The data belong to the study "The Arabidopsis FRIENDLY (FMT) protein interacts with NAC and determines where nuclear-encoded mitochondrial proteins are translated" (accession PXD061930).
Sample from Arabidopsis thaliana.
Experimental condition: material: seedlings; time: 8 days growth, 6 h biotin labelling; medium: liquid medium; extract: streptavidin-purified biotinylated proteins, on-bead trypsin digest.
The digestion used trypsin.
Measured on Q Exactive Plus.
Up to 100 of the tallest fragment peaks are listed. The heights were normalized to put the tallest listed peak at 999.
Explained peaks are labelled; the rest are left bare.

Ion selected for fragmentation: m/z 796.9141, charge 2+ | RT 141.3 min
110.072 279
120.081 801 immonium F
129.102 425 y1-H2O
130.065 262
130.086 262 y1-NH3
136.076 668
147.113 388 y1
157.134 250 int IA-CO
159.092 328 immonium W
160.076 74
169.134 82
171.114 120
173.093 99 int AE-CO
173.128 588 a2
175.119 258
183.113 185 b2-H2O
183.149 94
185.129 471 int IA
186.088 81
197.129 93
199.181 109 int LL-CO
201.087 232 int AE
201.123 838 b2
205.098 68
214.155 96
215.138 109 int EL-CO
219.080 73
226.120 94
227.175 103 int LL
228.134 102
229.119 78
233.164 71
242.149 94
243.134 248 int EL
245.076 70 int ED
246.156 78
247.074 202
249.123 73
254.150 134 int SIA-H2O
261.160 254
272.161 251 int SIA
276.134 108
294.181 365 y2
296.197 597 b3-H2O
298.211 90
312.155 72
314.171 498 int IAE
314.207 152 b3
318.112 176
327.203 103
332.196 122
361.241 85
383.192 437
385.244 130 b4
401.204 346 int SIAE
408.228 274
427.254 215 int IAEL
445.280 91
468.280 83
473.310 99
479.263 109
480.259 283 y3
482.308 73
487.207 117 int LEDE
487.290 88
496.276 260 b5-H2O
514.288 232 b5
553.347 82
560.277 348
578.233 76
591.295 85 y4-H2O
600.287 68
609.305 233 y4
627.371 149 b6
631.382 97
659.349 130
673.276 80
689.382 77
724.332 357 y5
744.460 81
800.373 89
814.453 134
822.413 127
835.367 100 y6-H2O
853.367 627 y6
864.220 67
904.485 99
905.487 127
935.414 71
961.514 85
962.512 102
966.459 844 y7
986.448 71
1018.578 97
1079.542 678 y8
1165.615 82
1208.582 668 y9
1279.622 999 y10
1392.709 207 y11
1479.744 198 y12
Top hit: ISIAELLEDEWFK - 0.99
Molecular formula: C75H113N15O23
Theoretical neutral mass: 1591.8134 Da
Bond coverage: 12 of 12
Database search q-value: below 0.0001
Residues the ladder does not order: none